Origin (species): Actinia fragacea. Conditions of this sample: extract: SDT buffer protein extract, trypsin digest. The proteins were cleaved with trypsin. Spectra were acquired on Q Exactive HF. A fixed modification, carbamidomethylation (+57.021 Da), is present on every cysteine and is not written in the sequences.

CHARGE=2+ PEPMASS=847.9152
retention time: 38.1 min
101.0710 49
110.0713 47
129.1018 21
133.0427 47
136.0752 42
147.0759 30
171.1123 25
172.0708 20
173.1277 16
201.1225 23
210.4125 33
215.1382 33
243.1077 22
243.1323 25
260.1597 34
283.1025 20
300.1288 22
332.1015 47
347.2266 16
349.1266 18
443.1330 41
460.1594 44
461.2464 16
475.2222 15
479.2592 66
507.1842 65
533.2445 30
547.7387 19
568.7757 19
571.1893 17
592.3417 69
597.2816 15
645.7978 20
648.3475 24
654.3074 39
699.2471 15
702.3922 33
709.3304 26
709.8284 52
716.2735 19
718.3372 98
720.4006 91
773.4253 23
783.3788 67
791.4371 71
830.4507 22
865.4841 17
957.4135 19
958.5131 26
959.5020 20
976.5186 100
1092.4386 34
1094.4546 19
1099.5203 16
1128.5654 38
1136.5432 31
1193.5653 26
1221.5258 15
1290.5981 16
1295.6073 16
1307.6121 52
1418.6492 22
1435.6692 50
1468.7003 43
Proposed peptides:
  EIVHLQAGQCGNQIGA, confident
Modifications: only the fixed ones; Formula: C70H115N23O24S; Calculated monoisotopic mass: 1693.8206 Da; Matched intensity: 65%; Cleavages seen: 11 of 15
Annotated peaks:
  976.5186 b9
  718.3372 b13(2+)
  720.4006 b6
  791.4371 b7
  592.3417 b5
  479.2592 b4
  1307.6121 b12
  709.8284 b13-NH3(2+)
  1435.6692 b13
  101.0710 immonium Q
  133.0427 immonium C(cam)
  110.0713 immonium H
  332.1015 CGN internal
  460.1594 QCGN internal
  654.3074 b12(2+)
  260.1597 y3
  215.1382 a2
  702.3922 b6-H2O
  1136.5432 b10
  147.0759 y2
  709.3304 b13-H2O(2+)
  1193.5653 b11
  958.5131 b9-H2O
  171.1123 IG internal
  243.1323 b2
  773.4253 b7-H2O
  243.1077 NQ internal
  830.4507 b8-H2O
  300.1288 GNQ internal
  1418.6492 b13-NH3
  172.0708 GN internal
  645.7978 b12-NH3(2+)
  568.7757 b10(2+)
  461.2464 b4-H2O
  597.2816 b11(2+)